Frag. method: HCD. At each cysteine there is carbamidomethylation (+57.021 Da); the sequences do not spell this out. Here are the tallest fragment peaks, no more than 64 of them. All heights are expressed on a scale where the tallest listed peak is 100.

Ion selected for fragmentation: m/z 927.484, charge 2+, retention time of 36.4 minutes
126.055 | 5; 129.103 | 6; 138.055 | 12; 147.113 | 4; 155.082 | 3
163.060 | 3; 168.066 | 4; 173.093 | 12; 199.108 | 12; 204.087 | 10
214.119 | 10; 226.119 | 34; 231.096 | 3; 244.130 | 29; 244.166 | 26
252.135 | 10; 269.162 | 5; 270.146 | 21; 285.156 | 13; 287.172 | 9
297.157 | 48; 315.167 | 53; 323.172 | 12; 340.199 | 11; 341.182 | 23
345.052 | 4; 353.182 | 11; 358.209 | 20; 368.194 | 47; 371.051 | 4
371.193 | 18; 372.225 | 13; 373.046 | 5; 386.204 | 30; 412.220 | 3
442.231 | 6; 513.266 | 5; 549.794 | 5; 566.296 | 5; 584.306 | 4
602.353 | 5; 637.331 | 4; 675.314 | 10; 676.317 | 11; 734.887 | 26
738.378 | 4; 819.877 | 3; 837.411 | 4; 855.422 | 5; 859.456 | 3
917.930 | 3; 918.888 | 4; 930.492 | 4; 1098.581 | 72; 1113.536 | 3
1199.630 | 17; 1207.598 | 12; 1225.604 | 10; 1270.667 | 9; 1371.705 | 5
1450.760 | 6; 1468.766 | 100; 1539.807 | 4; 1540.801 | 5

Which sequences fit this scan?
1) AATAAPTATPAAQESGTIPK	firm, 99%

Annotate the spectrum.
147.113  y1
244.166  y2
602.353  y6
859.456  y8
930.492  y9
1098.581  y11
549.794  y11^2+
1199.630  y12
1270.667  y13
1371.705  y14
1468.766  y15
734.887  y15^2+
1539.807  y16
244.130  b3
315.167  b4
386.204  b5
584.306  b7
129.103  y1-H2O
1450.760  y15-H2O
226.119  b3-H2O
297.157  b4-H2O
368.194  b5-H2O
566.296  b7-H2O
637.331  b8-H2O
738.378  b9-H2O
287.172  a4
358.209  a5
155.082  int. AT-H2O
173.093  int. AT
199.108  int. PT
252.135  int. APT-H2O
270.146  int. APT
341.182  int. TAAP
371.193  int. PTAT
1540.801  y16 iso1

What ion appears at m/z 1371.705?
m/z 1371.705 is assigned as y14, that is, the last 14 residues (TATPAAQESGTIPK), charge 1+.

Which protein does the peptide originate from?
Alkyldihydroxyacetonephosphate synthase, peroxisomal (AGPS, O00116), residues 66 to 85.